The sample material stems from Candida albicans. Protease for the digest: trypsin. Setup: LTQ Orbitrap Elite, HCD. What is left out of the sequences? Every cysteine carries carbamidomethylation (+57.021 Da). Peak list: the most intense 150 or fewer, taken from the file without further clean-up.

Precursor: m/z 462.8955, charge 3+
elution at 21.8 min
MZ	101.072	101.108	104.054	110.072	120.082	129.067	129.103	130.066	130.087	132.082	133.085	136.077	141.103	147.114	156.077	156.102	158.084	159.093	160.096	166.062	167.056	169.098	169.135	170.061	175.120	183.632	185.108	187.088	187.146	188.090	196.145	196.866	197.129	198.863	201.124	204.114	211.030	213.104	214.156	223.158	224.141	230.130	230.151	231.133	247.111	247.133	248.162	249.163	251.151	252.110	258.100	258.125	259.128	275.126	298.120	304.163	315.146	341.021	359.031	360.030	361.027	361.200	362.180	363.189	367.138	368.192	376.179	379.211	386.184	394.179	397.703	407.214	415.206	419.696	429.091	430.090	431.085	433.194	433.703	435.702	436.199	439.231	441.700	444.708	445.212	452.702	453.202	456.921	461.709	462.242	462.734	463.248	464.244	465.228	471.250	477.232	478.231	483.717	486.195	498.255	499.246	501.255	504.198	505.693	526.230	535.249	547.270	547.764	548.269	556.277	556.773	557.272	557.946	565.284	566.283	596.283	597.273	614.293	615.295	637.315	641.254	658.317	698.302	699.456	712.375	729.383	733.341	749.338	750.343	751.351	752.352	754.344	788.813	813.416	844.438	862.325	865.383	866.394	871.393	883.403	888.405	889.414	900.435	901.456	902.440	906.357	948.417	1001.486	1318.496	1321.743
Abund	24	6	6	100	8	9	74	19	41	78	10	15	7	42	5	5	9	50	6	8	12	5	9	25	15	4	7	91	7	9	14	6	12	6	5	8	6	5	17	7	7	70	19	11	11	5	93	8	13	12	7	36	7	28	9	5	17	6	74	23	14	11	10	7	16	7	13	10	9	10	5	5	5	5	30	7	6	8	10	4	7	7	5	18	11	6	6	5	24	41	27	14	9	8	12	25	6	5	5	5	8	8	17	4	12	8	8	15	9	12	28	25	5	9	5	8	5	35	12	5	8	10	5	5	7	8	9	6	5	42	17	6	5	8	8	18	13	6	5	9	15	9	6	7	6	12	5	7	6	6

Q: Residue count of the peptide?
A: It contains 11 residues.

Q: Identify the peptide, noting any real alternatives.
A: AWQIHHHNDTK
ID confidence: very high

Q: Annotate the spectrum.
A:
H immonium: 110.07
y(2): 248.16
y(1)-H2O: 129.10
a(2): 230.13
W immonium: 159.09
y(6): 751.35
y(1): 147.11
y(1)-NH3: 130.09
b(2): 258.13
y(5): 614.29
y(9)-NH3 2+: 556.77
internal HH: 275.13
y(9)-NH3 2+ M+1: 557.27
y(4): 477.23
Q immonium: 101.07
y(2)-H2O: 230.15
y(7) 2+: 444.71
y(6) M+1: 752.35
internal WQ: 315.15
internal HHND: 504.20
internal HND: 367.14
y(7): 888.41
internal IH: 251.15
y(6) 2+: 376.18
internal HHHN: 526.23
y(9)-H2O 2+: 556.28
internal HN: 252.11
y(5) M+1: 615.30
y(7) 2+ M+1: 445.21
a(2) M+1: 231.13
y(10) 2+: 658.32
internal QIH: 379.21
b(3): 386.18
y(6)-H2O: 733.34
y(9) 2+: 565.28
y(7) M+1: 889.41
y(2) M+1: 249.16
y(8) 2+: 501.26
y(5)-H2O: 596.28
y(3): 363.19
internal IH-CO: 223.16
y(7)-NH3 2+: 436.20
b(2) M+1: 259.13
y(8): 1001.49
W immonium M+1: 160.10
y(4) M+1: 478.23
K immonium: 101.11
y(7)-NH3: 871.39
internal HH-CO: 247.13
y(5)-NH3: 597.27
y(7)-H2O 2+: 435.70

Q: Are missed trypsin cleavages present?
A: Zero.

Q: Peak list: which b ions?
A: b2 and b3.

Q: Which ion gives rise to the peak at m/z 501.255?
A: m/z 501.255 represents y(8) 2+, namely the last 8 residues (IHHHNDTK), charge 2+.